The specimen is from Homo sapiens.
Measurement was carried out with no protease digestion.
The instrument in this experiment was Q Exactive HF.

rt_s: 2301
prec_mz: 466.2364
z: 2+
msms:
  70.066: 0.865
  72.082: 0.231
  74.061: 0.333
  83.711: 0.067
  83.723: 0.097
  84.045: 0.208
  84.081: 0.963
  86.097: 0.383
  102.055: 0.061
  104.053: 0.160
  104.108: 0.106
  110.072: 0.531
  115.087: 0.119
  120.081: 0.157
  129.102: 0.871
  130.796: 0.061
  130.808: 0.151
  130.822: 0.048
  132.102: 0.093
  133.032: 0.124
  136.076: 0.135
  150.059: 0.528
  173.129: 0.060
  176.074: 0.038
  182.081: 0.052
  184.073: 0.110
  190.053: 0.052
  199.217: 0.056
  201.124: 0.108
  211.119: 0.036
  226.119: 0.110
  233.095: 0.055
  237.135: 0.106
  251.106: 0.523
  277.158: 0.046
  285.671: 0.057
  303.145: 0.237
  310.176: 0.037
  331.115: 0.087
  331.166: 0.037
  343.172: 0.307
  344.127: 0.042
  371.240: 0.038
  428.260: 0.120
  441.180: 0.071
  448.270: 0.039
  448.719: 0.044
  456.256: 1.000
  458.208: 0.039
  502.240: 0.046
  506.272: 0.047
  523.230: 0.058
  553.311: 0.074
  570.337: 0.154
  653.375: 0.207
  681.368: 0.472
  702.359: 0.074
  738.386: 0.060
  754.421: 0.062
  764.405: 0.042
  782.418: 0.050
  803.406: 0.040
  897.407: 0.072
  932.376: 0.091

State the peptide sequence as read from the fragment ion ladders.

Converting the precursor at m/z 466.2364 (2+) to neutral mass gives 930.458 Da.

b-ion series, N-terminus onward, starting at 1.007 (a proton):
b 343.172: +342.165 = possibly R + W (order not shown)
b 456.256: +113.084 = L/I
b 553.311: +97.055 = P
b 681.368: +128.057 = Q
b 782.418: +101.050 = T
The gap from the last b ion to the whole peptide (MH+, less water) is 131.04, which corresponds to M

Putting the steps together: <342.165>LPQTM. This is not a full sequence. L = Leu or Ile.

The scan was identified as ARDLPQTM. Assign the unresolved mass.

The gap of 342.165 is ARD, calculated 342.165.
The peptide's calculated mass is 930.459 Da.

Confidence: high
Identified fragments: 150.059 [y1 +M] | 251.106 [y2 +T] | 343.172 [b3 +ARD] | 456.256 [b4 +L] | 553.311 [b5 +P] | 277.158 [b5 2+] | 681.368 [b6 +Q] | 782.418 [b7 +T] | 233.095 [y2-H2O] | 458.208 [y4-H2O] | 211.119 [b2-NH3] | 764.405 [b7-H2O] | 428.260 [a4] | 653.375 [a6] | 754.421 [a7] | 226.119 [int. PQ] | 70.066 [Imm-P] | 74.061 [Imm-T] | 84.045 [Imm-Q-NH3] | 86.097 [Imm-L/I] | 104.053 [Imm-M]